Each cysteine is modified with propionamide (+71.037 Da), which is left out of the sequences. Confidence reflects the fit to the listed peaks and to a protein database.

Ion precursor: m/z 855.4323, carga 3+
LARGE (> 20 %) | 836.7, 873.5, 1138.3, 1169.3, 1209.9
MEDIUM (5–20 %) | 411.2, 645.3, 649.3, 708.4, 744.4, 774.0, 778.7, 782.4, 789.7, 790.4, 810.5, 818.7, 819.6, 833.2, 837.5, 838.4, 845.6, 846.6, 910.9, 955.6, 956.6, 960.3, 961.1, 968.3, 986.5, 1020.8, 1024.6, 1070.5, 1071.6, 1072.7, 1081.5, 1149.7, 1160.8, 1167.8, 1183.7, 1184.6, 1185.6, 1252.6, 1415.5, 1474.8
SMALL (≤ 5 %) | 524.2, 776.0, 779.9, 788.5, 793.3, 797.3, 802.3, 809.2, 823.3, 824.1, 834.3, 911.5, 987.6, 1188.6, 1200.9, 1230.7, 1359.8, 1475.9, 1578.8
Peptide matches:
1) NIPTVNE(me)NLENYYLEVNQLE(me)K - likely
2) NIPTVNENLE(me)NYYLEVNQLE(me)K - long shot
Same sequence; the site is what is uncertain.
Measured neutral mass: 2563.275 Da
Peak assignments for the first candidate:
* 645.3 = y_5
* 744.4 = y_6
* 873.5 = y_7
* 986.5 = y_8
* 1149.7 = y_9
* 778.7 = y_12++
* 1020.8 = y_16++
* 1070.5 = y_17++
* 1169.3 = y_19++
* 782.4 = b_7
* 1252.6 = b_11
* 1415.5 = b_12
* 708.4 = b_12++
* 1578.8 = b_13
* 789.7 = b_13++
* 910.9 = b_15++
* 960.3 = b_16++
* 1081.5 = b_18++
* 1138.3 = b_19++
* 1209.9 = b_20++
* 987.6 = y_8 iso1

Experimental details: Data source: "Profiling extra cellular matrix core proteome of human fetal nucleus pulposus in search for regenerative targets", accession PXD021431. The sample analysed here came from Homo sapiens. Sample conditions: material: nucleus pulposus tissue; extract: total protein (RIPA and 2% SDS), SDS-PAGE pre-fractionated. Proteins were subjected to digestion with trypsin. Setup: LTQ Orbitrap Velos, CID. Fragment tolerance: 0.5 m/z.